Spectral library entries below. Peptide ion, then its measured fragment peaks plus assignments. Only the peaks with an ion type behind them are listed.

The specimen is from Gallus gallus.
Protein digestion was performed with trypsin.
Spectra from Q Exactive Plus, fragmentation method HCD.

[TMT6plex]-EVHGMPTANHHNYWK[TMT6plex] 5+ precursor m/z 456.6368
104.053 3 Imm-M
110.071 90 Imm-H
136.076 45 Imm-Y
159.091 60 Imm-W
171.112 6 internal-PT-CO
181.097 4 internal-PT-H2O
199.108 3 internal-PT
224.114 3 internal-NH-CO
230.170 25 intact tag
252.108 7 internal-NH
273.167 9 y2-NH3(2+)
275.125 4 internal-HH
298.173 39 b3(2+)
326.182 4 y5(3+)
326.684 87 b4(2+)
331.217 3 a1
359.212 17 b1
359.250 2 y1-NH3
376.275 100 y1
384.188 2 internal-PTAN
389.168 2 internal-NHH
392.204 21 b5(2+)
430.285 6 a2
440.728 2 b6(2+)
458.280 19 b2
480.905 5 b11(3+)
482.249 8 b7-H2O(2+)
491.253 2 b7(2+)
518.919 7 b12(3+)
521.245 4 internal-PTANH
526.773 2 b8(2+)
562.271 2 y12(3+)
562.354 31 y2
583.795 8 b9(2+)
595.336 7 b3
643.811 3 b10-NH3(2+)
652.359 17 b4
658.304 4 internal-PTANHH
725.415 4 y3
783.402 17 b5
839.454 4 y4
1166.577 4 b9
Estimated confidence: 0.99

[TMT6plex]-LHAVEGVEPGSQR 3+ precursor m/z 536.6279
101.071 5 Imm-Q
102.055 7 Imm-E
110.071 50 Imm-H
112.087 5 Imm-R-NH3
175.119 18 y1
229.118 8 internal-VE
230.169 55 intact tag
240.660 78 b2(2+)
272.644 22 y5(2+)
276.178 55 b3(2+)
286.139 6 internal-VEG
315.257 8 a1
325.712 17 b4(2+)
343.252 22 b1
370.169 5 internal-PGSQ
390.235 15 b5(2+)
418.744 55 b6(2+)
447.229 18 y4
452.314 7 a2
480.313 65 b2
523.348 11 a3
527.254 21 y5-NH3
544.282 100 y5
551.349 55 b3
650.413 10 b4
655.311 8 y6-H2O
673.322 18 y6
829.413 25 y8
836.483 21 b6
940.439 8 y9-H2O
958.455 22 y9
Estimated confidence: 0.99

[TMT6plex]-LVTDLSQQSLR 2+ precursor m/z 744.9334
101.072 13 Imm-Q
158.092 5 y1-NH3
175.119 30 y1
230.170 100 intact tag
271.177 4 y2-NH3
315.259 25 a1
343.254 58 b1
442.322 19 b2
543.368 5 b3
640.392 4 b4-H2O
658.397 34 b4
735.922 8 precursor-H2O(2+)
831.466 40 y7
840.505 4 b6-H2O
858.513 13 b6
946.493 6 y8
1047.543 20 y9
1146.606 28 y10
Estimated confidence: 0.99

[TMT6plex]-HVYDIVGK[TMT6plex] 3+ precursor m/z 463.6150
110.071 100 Imm-H
136.076 22 Imm-Y
230.170 49 intact tag
315.183 2 b3(2+)
339.235 3 a1
359.250 3 y1-NH3
367.228 25 b1
372.697 27 b4(2+)
376.275 71 y1
433.296 49 y2
466.297 17 b2
532.365 19 y3
629.363 4 b3
645.450 2 y4
744.386 36 b4
857.473 4 b5
Estimated confidence: 0.99

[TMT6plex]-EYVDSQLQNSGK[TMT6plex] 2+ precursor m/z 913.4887
101.071 3 Imm-Q
216.098 3 internal-SQ
230.170 100 intact tag
331.217 23 a1
359.212 68 b1
376.274 24 y1
433.296 34 y2
494.279 18 a2
502.319 3 y3-H2O
520.327 36 y3
522.275 63 b2
593.349 11 a3
617.348 6 y4-NH3
621.342 33 b3
634.370 48 y4
736.370 99 b4
744.416 6 y5-H2O
745.402 15 y5-NH3
762.428 33 y5
823.403 17 b5
875.511 32 y6
904.484 35 precursor-H2O(2+)
904.974 67 precursor-NH3(2+)
951.460 50 b6
1003.573 13 y7
1036.543 8 a7
1064.548 27 b7
1072.590 3 y8-H2O
1073.582 7 y8-NH3
1090.603 64 y8
1188.603 6 y9-NH3
1192.605 24 b8
1205.632 32 y9
1304.694 15 y10
1306.652 11 b9
1393.670 6 b10
1450.710 9 b11
1467.759 23 y11
Estimated confidence: 0.99